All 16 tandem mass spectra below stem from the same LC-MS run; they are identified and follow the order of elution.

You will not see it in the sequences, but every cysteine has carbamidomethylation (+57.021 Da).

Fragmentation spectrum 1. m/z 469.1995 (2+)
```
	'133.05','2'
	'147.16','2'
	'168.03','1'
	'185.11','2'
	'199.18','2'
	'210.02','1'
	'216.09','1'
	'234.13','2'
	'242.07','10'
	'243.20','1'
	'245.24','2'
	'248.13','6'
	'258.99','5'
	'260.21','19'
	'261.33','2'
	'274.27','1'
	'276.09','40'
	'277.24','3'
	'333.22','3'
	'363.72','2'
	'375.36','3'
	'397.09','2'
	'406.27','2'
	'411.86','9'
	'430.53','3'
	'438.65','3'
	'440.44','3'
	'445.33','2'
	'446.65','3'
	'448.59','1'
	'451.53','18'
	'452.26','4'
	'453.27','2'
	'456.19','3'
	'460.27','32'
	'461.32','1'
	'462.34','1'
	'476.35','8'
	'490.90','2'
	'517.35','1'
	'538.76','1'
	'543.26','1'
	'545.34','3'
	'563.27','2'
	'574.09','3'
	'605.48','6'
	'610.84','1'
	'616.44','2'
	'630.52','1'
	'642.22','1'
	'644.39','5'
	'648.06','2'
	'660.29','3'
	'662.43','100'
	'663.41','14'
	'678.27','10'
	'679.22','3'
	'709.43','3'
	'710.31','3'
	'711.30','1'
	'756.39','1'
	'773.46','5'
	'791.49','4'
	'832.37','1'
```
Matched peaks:
147.16 → y1 +K
260.21 → y2 +I
375.36 → y3 +D
476.35 → y4 +T
605.48 → y5 +E
662.43 → y6 +G
411.86 → y7(2+) +C
276.09 → b2 +DC
333.22 → b3 +G
563.27 → b5 +ET
678.27 → b6 +D
791.49 → b7 +I
242.07 → y2-H2O
644.39 → y6-H2O
545.34 → b5-H2O
660.29 → b6-H2O
773.46 → b7-H2O
248.13 → a2
460.27 → precursor-H2O(2+)
663.41 → y6+i
679.22 → b6+i
First choice: DCGETDIK (confidence 99%)

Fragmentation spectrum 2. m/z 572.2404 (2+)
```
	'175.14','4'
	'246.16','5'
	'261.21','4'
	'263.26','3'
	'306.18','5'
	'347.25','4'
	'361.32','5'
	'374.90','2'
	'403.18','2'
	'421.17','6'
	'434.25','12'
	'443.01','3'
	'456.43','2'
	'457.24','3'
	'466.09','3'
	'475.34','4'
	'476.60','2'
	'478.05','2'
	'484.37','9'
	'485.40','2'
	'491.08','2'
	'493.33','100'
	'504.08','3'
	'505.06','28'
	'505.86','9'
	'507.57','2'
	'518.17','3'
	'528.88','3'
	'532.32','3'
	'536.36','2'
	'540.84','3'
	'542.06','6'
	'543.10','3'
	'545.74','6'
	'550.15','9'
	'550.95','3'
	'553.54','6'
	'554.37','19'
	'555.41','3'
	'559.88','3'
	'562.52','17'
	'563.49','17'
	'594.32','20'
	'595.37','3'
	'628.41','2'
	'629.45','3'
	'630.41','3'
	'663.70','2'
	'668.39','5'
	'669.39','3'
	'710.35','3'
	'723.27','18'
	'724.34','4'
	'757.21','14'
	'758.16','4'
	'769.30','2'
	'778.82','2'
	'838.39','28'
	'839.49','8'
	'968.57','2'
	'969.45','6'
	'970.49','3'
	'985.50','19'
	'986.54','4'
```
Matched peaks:
175.14 → y1 +R
246.16 → y2 +A
347.25 → y3 +T
434.25 → y4 +S
594.32 → y5 +C
723.27 → y6 +E
838.39 → y7 +D
985.50 → y8 +F
493.33 → y8(2+)
306.18 → b3 +SAF
421.17 → b4 +D
550.15 → b5 +E
710.35 → b6 +C
969.45 → b9 +STA
484.37 → y8-H2O(2+)
403.18 → b4-H2O
532.32 → b5-H2O
769.30 → a7
595.37 → y5+i
724.34 → y6+i
839.49 → y7+i
970.49 → b9+i
986.54 → y8+i
First choice: SAFDECSTAR (confidence 99%)

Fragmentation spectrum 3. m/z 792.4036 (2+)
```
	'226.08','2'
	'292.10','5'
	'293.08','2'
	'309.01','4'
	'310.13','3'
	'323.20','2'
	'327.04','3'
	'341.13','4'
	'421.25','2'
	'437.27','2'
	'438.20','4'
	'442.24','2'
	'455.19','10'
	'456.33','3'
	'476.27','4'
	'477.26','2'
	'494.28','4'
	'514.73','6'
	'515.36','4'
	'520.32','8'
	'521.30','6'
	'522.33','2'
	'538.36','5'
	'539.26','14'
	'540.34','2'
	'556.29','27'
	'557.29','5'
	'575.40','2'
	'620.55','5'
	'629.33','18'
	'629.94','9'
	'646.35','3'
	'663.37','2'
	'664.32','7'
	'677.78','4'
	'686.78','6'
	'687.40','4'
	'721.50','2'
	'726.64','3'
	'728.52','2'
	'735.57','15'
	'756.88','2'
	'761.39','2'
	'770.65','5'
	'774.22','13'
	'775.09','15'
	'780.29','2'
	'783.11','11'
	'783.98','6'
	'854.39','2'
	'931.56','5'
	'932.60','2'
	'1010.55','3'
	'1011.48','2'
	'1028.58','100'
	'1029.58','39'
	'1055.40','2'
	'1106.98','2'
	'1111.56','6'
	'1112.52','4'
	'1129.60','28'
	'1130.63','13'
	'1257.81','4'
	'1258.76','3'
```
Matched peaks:
476.27 → y4
575.40 → y5 +V
646.35 → y6 +A
931.56 → y9 +PTS
1028.58 → y10 +P
1129.60 → y11 +T
1257.81 → y12 +K
735.57 → y14(2+) +PD
327.04 → b3 +NPD
455.19 → b4 +K
556.29 → b5 +T
1010.55 → y10-H2O
1111.56 → y11-H2O
437.27 → b4-H2O
438.20 → b4-NH3
538.36 → b5-H2O
539.26 → b5-NH3
629.33 → y6-NH3 or y12(2+)
456.33 → b4+i
540.34 → b5-NH3+i
932.60 → y9+i
1029.58 → y10+i
1130.63 → y11+i
1258.76 → y12+i
First choice: NPDKTPPTSAVSVDR (confidence 99%)

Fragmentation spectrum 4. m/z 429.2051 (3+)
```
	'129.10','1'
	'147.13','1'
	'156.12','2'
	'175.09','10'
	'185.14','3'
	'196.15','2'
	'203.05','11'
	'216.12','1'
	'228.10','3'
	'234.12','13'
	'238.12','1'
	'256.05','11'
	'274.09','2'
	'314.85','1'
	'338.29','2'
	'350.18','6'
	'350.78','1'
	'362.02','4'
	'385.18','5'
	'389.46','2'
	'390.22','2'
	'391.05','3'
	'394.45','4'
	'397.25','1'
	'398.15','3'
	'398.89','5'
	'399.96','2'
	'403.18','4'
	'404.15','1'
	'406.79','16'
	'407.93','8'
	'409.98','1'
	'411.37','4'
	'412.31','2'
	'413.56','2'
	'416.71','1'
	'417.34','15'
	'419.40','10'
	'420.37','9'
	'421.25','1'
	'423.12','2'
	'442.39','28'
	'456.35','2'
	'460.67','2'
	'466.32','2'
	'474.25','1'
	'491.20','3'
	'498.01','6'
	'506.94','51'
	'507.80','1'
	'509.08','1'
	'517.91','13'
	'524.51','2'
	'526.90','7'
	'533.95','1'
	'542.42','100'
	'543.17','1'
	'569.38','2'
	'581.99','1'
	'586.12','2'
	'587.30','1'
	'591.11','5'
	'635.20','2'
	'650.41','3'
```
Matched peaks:
234.12 → y2 +SK
491.20 → y5 +AAD
350.18 → y7(2+) +AH
406.79 → y8(2+) +I
442.39 → y9(2+) +A
506.94 → y10(2+) +E
542.42 → y11(2+) +A
203.05 → b2 +DS
526.90 → b11(2+)
185.14 → b2-H2O
256.05 → b3-H2O
517.91 → b11-H2O(2+)
175.09 → a2 or y3(2+)
First choice: DSAEAIAHAADSK (confidence 99%)

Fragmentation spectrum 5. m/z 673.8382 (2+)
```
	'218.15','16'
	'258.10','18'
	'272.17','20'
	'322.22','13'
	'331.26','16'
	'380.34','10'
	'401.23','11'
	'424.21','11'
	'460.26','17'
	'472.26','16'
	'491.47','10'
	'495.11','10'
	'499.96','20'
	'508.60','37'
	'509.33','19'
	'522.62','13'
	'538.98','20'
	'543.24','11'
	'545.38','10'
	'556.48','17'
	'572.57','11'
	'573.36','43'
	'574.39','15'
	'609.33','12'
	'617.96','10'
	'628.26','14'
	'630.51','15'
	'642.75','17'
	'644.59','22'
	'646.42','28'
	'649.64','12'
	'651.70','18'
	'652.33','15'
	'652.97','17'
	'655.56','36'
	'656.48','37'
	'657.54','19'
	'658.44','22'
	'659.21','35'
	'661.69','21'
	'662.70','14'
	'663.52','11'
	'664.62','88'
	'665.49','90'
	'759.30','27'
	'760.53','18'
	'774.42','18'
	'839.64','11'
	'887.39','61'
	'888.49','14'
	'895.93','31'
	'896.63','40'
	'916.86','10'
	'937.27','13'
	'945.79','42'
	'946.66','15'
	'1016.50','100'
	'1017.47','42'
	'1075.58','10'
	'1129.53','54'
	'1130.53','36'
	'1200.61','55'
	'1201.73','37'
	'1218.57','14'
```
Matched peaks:
218.15 → y2 +AK
331.26 → y3 +I
460.26 → y4 +E
774.42 → y6 +WQ
1075.58 → y9 +EAT
272.17 → b2 +RD
401.23 → b3 +E
472.26 → b4 +A
573.36 → b5 +T
759.30 → b6 +W
380.34 → b6(2+)
887.39 → b7 +Q
1016.50 → b8 +E
1129.53 → b9 +I
1200.61 → b10 +A
664.62 → precursor-H2O(2+)
574.39 → b5+i
888.49 → b7+i
1017.47 → b8+i
1130.53 → b9+i
1201.73 → b10+i
First choice: RDEATWQEIAK (confidence 99%)

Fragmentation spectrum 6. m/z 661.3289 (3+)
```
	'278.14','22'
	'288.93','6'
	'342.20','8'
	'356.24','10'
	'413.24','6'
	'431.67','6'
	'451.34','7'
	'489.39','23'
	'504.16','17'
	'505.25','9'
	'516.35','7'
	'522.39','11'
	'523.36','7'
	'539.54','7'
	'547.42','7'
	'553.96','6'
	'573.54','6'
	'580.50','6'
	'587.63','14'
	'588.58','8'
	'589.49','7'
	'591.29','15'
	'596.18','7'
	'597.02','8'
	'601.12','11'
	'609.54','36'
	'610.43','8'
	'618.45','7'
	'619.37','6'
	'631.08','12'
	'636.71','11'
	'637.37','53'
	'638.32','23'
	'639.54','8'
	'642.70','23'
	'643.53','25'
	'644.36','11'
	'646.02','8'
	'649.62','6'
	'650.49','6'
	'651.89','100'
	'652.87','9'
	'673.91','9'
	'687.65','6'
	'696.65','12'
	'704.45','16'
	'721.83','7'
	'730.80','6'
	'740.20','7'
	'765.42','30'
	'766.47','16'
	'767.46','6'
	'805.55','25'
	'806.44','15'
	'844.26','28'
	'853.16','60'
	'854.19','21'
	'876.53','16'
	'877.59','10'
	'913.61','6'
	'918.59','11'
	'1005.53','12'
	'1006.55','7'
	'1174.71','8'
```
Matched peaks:
278.14 → y2 +MK
591.29 → y5 +SPE
704.45 → y6 +L
805.55 → y7 +T
876.53 → y8 +A
1005.53 → y9 +E
609.54 → y11(2+) +PD
913.61 → y16(2+)
451.34 → b3 +RFF
522.39 → b4 +A
637.37 → b5 +D
765.42 → b6 +K
431.67 → b7(2+) +P
489.39 → b8(2+) +D
553.96 → b9(2+) +E
696.65 → b12(2+) +ATL
740.20 → b13(2+) +S
853.16 → b15(2+) +PE
918.59 → b16(2+) +M
580.50 → b10-H2O(2+)
631.08 → b11-H2O(2+)
638.32 → b5+i
806.44 → y7+i
877.59 → y8+i
1006.55 → y9+i
First choice: RFFADKPDEATLSPEMK (confidence 99%)

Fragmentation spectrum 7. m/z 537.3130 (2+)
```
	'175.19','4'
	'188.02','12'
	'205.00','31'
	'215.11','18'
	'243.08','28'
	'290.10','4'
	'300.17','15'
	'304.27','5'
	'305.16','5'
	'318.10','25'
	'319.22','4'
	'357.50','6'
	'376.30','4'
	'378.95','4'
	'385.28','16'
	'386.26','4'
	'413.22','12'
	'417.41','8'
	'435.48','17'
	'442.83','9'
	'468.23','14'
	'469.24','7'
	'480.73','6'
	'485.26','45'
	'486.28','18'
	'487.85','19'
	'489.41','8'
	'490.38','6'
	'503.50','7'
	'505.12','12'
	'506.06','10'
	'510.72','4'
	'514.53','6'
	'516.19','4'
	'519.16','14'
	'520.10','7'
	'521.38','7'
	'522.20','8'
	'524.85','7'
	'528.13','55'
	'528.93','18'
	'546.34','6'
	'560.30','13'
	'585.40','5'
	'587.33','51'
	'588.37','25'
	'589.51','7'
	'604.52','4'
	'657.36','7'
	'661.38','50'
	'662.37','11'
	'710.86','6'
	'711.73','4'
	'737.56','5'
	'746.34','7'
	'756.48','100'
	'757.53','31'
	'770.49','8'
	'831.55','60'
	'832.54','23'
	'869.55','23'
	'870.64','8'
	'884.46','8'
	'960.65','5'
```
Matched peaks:
305.16 → y3 +ASK
376.30 → y4 +A
489.41 → y5 +L
560.30 → y6 +A
661.38 → y7 +T
831.55 → y9 +GL
960.65 → y10 +E
480.73 → y10(2+)
243.08 → b2 +LE
300.17 → b3 +G
413.22 → b4 +L
585.40 → b6 +TA
215.11 → a2
385.28 → a4
528.13 → precursor-H2O(2+)
662.37 → y7+i
832.54 → y9+i
First choice: LEGLTALAASK (confidence 99%)

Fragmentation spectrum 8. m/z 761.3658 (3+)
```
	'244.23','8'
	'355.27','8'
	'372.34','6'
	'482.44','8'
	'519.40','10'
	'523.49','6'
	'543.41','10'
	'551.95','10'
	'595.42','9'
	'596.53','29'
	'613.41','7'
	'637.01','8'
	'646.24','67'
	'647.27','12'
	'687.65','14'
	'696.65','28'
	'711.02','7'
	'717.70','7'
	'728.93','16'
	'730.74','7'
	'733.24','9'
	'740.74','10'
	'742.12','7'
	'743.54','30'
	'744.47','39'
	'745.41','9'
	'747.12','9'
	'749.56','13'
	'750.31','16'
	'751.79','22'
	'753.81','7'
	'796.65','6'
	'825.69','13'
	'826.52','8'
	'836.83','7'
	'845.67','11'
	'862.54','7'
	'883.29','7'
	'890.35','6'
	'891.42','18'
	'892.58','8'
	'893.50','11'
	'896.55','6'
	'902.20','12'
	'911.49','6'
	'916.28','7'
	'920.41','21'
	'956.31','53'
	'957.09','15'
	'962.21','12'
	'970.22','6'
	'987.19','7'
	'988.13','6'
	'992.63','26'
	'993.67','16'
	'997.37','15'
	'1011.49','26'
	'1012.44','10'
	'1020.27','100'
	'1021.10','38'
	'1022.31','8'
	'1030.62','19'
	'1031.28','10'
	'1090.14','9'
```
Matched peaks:
244.23 → y2 +PK
372.34 → y3 +Q
519.40 → y4 +F
891.42 → y7 +EEN
883.29 → y17(2+)
596.53 → b13(2+)
646.24 → b14(2+) +V
696.65 → b15(2+) +T
825.69 → b17(2+) +EE
956.31 → b19(2+) +NF
1020.27 → b20(2+) +Q
355.27 → y3-NH3
551.95 → b12-H2O(2+)
637.01 → b14-H2O(2+)
992.63 → y19(2+) or y8
892.58 → y7+i
First choice: RAAMSPGGFSTGAVTEENFQPK (confidence 90%)

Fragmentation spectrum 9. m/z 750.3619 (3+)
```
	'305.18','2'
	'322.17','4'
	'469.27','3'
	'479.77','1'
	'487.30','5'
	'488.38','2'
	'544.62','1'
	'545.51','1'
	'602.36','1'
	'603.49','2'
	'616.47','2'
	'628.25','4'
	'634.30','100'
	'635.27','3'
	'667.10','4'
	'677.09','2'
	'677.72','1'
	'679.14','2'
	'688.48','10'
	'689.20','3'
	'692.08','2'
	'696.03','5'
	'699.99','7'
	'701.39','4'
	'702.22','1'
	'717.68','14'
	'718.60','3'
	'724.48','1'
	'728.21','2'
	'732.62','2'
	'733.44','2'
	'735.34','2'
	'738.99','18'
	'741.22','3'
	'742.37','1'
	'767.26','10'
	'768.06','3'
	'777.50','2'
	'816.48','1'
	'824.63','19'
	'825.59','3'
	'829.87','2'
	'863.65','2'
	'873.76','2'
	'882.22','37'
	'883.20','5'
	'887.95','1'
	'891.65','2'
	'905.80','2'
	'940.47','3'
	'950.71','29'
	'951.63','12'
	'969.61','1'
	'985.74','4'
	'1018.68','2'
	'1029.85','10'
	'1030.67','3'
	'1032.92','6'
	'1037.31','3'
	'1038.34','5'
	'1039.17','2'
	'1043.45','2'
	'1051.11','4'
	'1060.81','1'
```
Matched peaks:
777.50 → y7
667.10 → y12(2+)
717.68 → y13(2+) +T
767.26 → y14(2+) +V
824.63 → y15(2+) +D
882.22 → y16(2+) +D
950.71 → y17(2+) +H
634.30 → y17(3+)
688.48 → y18(3+) +Y
487.30 → b3 +WYH
469.27 → b3-H2O
322.17 → a2
First choice: WYHDDVTTANIRPTAAFDR (confidence 99%)

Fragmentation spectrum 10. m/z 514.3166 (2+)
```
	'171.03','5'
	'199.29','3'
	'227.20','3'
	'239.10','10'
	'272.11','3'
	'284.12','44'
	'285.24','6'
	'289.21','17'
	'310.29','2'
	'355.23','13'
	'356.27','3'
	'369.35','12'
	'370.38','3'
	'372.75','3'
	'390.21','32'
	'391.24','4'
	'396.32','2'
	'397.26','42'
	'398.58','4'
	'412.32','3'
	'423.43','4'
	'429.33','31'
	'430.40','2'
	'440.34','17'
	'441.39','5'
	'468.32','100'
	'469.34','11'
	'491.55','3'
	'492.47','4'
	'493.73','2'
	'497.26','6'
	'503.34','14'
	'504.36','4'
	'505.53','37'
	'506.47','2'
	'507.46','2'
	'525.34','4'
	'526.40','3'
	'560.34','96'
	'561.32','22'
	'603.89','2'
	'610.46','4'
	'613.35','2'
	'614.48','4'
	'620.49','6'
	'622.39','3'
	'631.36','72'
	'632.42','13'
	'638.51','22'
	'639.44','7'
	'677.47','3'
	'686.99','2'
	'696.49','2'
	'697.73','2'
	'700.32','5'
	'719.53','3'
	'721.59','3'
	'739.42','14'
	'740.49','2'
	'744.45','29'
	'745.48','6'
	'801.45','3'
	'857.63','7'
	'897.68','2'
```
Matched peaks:
289.21 → y2 +NR
390.21 → y3 +T
503.34 → y4 +L
560.34 → y5 +G
631.36 → y6 +A
744.45 → y7 +I
372.75 → y7(2+)
857.63 → y8 +L
429.33 → y8(2+)
171.03 → b2 +GI
284.12 → b3 +L
397.26 → b4 +I
468.32 → b5 +A
525.34 → b6 +G
638.51 → b7 +L
739.42 → b8 +T
272.11 → y2-NH3
613.35 → y6-H2O
620.49 → b7-H2O
369.35 → a4
440.34 → a5
610.46 → a7
505.53 → precursor-H2O(2+)
391.24 → y3+i
469.34 → b5+i
504.36 → y4+i
561.32 → y5+i
632.42 → y6+i
639.44 → b7+i
740.49 → b8+i
745.48 → y7+i
First choice: GILIAGLTNR (confidence 99%)

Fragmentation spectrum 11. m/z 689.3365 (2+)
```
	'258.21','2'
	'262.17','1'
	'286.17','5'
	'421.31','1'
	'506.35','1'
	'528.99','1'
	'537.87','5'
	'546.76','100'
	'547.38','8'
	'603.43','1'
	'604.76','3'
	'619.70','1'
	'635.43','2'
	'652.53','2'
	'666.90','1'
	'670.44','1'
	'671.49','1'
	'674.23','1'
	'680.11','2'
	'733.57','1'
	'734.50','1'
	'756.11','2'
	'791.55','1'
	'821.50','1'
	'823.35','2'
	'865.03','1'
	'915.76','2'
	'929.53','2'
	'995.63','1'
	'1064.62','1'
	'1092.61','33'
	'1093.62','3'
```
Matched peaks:
262.17 → y2 +SR
506.35 → y4 +ML
635.43 → y5 +E
1092.61 → y10
546.76 → y10(2+)
286.17 → b3 +DGI
537.87 → y10-H2O(2+)
1093.62 → y10+i
First choice: DGIPSSSVEMLSR (confidence 99%)

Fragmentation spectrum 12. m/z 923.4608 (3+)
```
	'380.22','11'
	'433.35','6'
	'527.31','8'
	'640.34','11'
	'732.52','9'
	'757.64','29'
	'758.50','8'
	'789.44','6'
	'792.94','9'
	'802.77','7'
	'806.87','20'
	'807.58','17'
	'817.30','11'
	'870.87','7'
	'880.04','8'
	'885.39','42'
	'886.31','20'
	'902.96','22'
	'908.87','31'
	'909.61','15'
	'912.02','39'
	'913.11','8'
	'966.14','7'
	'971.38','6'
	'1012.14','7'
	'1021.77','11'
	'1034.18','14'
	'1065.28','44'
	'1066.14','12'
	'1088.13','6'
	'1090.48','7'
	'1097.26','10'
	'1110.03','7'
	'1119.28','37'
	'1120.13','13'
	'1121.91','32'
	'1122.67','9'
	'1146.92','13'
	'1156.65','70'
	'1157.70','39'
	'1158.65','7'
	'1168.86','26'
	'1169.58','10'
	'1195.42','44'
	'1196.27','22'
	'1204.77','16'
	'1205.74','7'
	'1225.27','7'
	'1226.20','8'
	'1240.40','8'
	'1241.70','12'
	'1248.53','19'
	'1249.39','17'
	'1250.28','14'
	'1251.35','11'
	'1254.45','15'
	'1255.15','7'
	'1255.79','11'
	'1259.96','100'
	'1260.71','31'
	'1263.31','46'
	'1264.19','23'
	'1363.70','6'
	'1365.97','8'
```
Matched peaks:
732.52 → y5
1156.65 → y9
1255.79 → y10 +V
1021.77 → y16(2+)
1065.28 → y17(2+) +S
1121.91 → y18(2+) +L
1195.42 → y19(2+) +F
1259.96 → y20(2+) +E
380.22 → b3 +LHE
527.31 → b4 +F
640.34 → b5 +L
757.64 → b12(2+)
806.87 → b13(2+) +V
1157.70 → y9+i
First choice: LHEFLSTYQQEHVPVEVEEWLR (confidence 90%)

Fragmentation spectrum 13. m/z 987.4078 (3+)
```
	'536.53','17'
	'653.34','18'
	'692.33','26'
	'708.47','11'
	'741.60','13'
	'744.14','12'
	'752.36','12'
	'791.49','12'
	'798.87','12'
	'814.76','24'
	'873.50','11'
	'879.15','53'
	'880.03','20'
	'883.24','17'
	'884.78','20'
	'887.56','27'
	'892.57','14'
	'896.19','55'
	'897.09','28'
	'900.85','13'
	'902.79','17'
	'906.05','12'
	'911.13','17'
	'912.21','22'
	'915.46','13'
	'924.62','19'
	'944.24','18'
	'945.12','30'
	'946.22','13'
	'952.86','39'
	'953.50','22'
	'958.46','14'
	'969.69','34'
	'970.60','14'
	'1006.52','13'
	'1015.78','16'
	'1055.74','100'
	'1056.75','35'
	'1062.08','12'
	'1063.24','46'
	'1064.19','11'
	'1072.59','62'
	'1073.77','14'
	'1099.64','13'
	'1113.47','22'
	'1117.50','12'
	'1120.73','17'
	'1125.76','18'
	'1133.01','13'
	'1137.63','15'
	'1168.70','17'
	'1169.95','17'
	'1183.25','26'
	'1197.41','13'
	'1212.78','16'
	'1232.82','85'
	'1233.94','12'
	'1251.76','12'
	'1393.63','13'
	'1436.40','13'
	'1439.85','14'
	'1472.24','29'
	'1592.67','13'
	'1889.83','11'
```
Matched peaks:
692.33 → y5
791.49 → y6 +V
1072.59 → y9 +PSP
896.19 → y15(2+)
924.62 → y16(2+) +G
1125.76 → y19(2+) +CEL
1113.47 → b9
879.15 → b15(2+)
945.12 → b16(2+) +M
1393.63 → b24(2+)
958.46 → y8-NH3
708.47 → y12-H2O(2+)
1073.77 → y9+i
First choice: EMDTSFCELGDIEDDMPSPVDECLR (confidence 90%)

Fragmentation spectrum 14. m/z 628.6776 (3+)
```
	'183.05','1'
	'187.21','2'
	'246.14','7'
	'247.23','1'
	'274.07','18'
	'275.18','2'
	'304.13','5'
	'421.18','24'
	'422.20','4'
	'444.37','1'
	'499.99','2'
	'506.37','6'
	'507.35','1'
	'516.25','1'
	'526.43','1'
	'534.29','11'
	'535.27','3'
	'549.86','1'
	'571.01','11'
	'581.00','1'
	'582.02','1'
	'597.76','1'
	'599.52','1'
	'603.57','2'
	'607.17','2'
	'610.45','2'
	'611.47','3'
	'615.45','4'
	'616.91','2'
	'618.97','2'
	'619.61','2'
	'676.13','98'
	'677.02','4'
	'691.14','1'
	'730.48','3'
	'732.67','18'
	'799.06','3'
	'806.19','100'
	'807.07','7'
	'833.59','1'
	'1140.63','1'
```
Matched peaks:
730.48 → y6
1140.63 → y10
571.01 → y10(2+)
676.13 → y12(2+) +PL
732.67 → y13(2+) +I
806.19 → y14(2+) +F
274.07 → b2 +SW
421.18 → b3 +F
534.29 → b4 +I
615.45 → y5-H2O
246.14 → a2
506.37 → a4
535.27 → b4+i
First choice: SWFIPLPLSIPFHSSR (confidence 90%)

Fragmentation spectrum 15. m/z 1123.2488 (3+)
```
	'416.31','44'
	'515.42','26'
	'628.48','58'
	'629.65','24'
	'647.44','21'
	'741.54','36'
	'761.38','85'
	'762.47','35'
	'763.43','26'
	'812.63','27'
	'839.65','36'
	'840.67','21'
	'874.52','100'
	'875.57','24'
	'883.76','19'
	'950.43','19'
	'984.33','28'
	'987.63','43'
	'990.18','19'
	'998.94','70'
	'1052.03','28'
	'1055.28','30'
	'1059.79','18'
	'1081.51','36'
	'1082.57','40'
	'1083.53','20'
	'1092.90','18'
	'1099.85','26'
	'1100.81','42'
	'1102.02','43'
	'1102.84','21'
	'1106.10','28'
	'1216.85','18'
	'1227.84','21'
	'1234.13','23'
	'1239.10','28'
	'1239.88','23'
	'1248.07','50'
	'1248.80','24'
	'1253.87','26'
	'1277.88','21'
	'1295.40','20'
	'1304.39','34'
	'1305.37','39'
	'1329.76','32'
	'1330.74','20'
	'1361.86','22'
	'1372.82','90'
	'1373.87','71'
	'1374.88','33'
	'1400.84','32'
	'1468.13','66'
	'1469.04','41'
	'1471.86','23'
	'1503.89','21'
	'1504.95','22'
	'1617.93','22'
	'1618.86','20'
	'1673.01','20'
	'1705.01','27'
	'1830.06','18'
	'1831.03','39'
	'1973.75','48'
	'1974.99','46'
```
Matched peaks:
647.44 → y6
761.38 → y7 +N
874.52 → y8 +L
987.63 → y9 +L
1100.81 → y10 +L
1329.76 → y12 +ND
1400.84 → y13 +A
1471.86 → y14 +A
950.43 → y18(2+)
998.94 → y19(2+) +P
1055.28 → y20(2+) +L
839.65 → b8
1372.82 → b13
1248.07 → b24(2+)
1304.39 → b25(2+) +L
1468.13 → b28(2+) +NNV
416.31 → y4-H2O
515.42 → y5-H2O
1295.40 → b25-H2O(2+)
762.47 → y7+i
840.67 → b8+i
875.57 → y8+i
1330.74 → y12+i
1373.87 → b13+i
First choice: VRGNVTVISDSMLPQVEAAANDLLLNNVSDGR (confidence 90%)

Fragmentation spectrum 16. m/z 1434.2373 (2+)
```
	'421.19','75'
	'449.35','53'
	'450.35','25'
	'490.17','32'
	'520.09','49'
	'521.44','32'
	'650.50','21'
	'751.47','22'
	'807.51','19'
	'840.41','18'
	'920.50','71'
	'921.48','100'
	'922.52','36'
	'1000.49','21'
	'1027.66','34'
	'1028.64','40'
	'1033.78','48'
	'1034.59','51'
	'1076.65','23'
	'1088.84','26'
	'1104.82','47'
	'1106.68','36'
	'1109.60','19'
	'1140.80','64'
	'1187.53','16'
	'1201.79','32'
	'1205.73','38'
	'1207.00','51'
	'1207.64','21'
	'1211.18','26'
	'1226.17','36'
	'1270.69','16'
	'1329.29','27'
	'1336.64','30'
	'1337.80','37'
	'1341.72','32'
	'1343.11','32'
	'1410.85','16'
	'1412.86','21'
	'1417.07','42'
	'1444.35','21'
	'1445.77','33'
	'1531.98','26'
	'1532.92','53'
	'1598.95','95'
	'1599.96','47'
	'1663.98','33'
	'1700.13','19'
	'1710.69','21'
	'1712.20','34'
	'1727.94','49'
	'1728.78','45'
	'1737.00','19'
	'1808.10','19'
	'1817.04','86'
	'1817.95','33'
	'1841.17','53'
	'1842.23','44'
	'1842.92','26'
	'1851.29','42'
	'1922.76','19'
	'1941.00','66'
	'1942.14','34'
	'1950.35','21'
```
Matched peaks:
650.50 → y6
920.50 → y9 +GNV
1033.78 → y10 +L
1104.82 → y11 +A
1205.73 → y12 +T
1336.64 → y13 +M
1598.95 → y15 +YV
1727.94 → y16 +E
1841.17 → y17 +L
449.35 → b4
1027.66 → b10
1140.80 → b11 +L
1531.98 → b14 +EYV
1817.04 → b17-H2O
1599.96 → y15+i
1728.78 → y16+i
1817.95 → b17-H2O+i
1842.23 → y17+i
First choice: (-17.03)-QTHVAPTPLVLEYVMTALGNVTTADSR (confidence 90%)

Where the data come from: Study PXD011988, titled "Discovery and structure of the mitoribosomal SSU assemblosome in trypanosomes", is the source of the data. Origin (species): Trypanosoma brucei brucei TREU927. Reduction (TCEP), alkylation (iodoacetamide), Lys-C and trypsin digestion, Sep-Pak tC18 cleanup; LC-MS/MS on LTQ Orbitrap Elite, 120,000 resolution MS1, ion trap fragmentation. The proteins were cleaved with trypsin. Data were collected on LTQ Orbitrap Elite. Fragment tolerance: 0.5 m/z.